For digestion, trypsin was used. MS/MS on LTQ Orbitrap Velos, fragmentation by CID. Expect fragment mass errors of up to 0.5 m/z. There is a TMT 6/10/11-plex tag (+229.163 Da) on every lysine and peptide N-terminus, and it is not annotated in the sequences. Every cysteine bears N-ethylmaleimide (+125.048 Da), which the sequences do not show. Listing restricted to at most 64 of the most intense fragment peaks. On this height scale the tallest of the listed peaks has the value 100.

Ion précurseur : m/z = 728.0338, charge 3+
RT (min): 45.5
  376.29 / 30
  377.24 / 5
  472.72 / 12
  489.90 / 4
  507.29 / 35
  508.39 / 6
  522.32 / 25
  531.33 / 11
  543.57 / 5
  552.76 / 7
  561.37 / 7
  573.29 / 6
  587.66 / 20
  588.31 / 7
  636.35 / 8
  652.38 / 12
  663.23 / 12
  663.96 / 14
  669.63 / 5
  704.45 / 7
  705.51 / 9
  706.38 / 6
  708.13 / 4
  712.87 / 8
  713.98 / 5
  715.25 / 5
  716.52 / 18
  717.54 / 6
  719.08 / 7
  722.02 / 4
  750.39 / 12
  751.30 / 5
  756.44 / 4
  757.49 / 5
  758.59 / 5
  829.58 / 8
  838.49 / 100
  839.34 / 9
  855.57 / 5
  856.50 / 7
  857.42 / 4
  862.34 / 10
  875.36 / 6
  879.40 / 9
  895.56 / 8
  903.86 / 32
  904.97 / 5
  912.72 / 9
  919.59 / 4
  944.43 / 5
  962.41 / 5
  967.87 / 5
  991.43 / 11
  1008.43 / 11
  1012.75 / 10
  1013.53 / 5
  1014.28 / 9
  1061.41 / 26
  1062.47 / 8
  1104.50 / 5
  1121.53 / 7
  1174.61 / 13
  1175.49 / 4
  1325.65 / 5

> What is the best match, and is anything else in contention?
DVEMGNSVIEENEMK
Posterior probability: 99%

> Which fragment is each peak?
{"y1": 376.29, "y2": 507.29, "y3": 636.35, "y4": 750.39, "y5": 879.40, "y6": 1008.43, "y7": 1121.53, "y7++": 561.37, "y14++": 919.59, "b3": 573.29, "b4": 704.45, "b6": 875.36, "b7": 962.41, "b8": 1061.41, "b8++": 531.33, "b9": 1174.61, "b9++": 587.66, "b10++": 652.38, "b13++": 838.49, "b14++": 903.86, "y5-NH3": 862.34, "y6-NH3": 991.43, "y7-NH3": 1104.50, "b7-H2O": 944.43, "b7-H2O++": 472.72, "b8-H2O++": 522.32, "b13-H2O++": 829.58, "y1 13C": 377.24, "y2 13C": 508.39, "y4 13C": 751.30, "b8 13C": 1062.47, "b9 13C": 1175.49}

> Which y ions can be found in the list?
y1, y2, y3, y4, y5, y6, y7 and y14.

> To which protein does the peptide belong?
Excitatory amino acid transporter 1 (Slc1a3, P56564), residues 506 to 520.

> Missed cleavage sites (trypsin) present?
None were missed.

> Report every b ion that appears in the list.
b3, b4, b6, b7, b8, b9, b10, b13 and b14.